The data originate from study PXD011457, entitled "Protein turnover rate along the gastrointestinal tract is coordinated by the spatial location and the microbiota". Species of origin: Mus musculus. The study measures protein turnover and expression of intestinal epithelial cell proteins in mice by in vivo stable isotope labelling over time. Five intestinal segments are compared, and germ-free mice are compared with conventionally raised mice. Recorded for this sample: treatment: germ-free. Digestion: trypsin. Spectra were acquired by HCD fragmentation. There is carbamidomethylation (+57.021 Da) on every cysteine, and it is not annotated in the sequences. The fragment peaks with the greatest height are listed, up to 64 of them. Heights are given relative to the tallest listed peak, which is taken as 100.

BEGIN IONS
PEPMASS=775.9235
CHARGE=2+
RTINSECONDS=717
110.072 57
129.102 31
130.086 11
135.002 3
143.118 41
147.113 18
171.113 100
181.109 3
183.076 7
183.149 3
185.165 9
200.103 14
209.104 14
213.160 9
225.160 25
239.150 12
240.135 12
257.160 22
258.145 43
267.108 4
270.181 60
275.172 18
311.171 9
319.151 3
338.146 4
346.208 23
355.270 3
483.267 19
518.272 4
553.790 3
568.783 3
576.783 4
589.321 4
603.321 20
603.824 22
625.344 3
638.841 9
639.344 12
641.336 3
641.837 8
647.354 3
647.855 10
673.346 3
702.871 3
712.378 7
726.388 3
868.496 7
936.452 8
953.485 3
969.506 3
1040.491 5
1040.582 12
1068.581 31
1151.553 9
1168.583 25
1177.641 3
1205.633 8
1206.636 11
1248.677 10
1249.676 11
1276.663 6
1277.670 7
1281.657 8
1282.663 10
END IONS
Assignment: VAVLSQNRAEHAQK
ID confidence: confident
Close rivals: -
Elemental formula: C65H111N23O21; Theoretical neutral mass: 1549.8325 Da; Explained intensity: 83%; Bonds covered: 10 of 13; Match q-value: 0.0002; Neutral mass: 1549.832 Da
Labelled peaks:
171.113: b2+
270.181: b3+
110.072: immonium H
258.145: y2-NH3+
143.118: a2+
129.102: y1-H2O+
1068.581: b10+
1168.583: y10+
346.208: y3+
257.160: y2-H2O+
603.824: b11++ iso1
603.321: b11++
483.267: y4+
147.113: y1+
275.172: y2+
209.104: internal HA
200.103: internal AQ
639.344: b12++ iso1
1040.582: a10+
1206.636: b11+ iso1
130.086: y1-NH3+
1249.676: a12+ iso1
1248.677: a12+
1282.663: y11+ iso1
638.841: b12++
185.165: internal VL-CO
1151.553: y10-NH3+
213.160: internal VL
1281.657: y11+
1205.633: b11+
1277.670: b12+ iso1
868.496: b8+
1276.663: b12+
267.108: internal EH
338.146: internal AEH
702.871: b13++
181.109: internal HA-CO
641.336: y11++
1177.641: a11+
726.388: y13++
953.485: y8+